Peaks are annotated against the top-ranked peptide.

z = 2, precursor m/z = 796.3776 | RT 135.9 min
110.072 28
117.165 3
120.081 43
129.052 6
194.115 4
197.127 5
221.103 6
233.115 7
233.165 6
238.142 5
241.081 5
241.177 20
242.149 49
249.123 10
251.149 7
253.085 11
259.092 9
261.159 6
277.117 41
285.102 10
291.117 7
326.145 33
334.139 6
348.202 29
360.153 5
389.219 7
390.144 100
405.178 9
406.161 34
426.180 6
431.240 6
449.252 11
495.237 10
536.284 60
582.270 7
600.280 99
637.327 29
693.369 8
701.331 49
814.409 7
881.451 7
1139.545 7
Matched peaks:
ion	m/z
y(2) +M[+15.9949]S	253.085
y(3) +H	390.144
y(5) +PL	600.280
y(6) +T	701.331
y(7) +L	814.409
b(3) +GAI	242.149
b(4) +F	389.219
y(3)-CH4SO	326.145
y(5)-CH4SO	536.284
y(5)-H2O	582.270
y(6)-CH4SO	637.327
y(8)-CH4SO	881.451
y(10)-CH4SO	1139.545
int. IF-CO	233.165
int. EE-H2O	241.081
int. FE-CO	249.123
int. LH	251.149
int. EE	259.092
int. IF	261.159
int. FE	277.117
int. HM[+15.9949]	285.102
int. PLH	348.202
int. FEE	406.161
int. TPLH	449.252
int. PLHM[+15.9949]	495.237
immonium H	110.072
immonium F	120.081
Suggested sequence: GAIFEEMLTPLHM[+15.9949]S (95%)
Formula: C70H110N16O22S2 | Calculated monoisotopic mass: 1590.7422 Da | Explained intensity: 87% | Bonds covered: 7 of 13 | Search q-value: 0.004 | Protein: BTB/POZ domain-containing protein KCTD9 (KCTD9, Q7L273) | Location: 372-385 | Organism: Homo sapiens | Measured neutral mass: 1590.741 Da | Order taken from the database: G1-I3, E5-M7, P10-L11, M13-S14

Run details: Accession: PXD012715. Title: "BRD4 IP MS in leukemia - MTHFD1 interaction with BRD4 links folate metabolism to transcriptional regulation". Sampled organism(s): Homo sapiens. Recorded for this sample: material: nuclear extract of leukemia cells; extract: BRD4 immunopurification, on-bead digest. Digestion protease: trypsin. For these measurements the instrument was Q Exactive and fragmentation was done by HCD.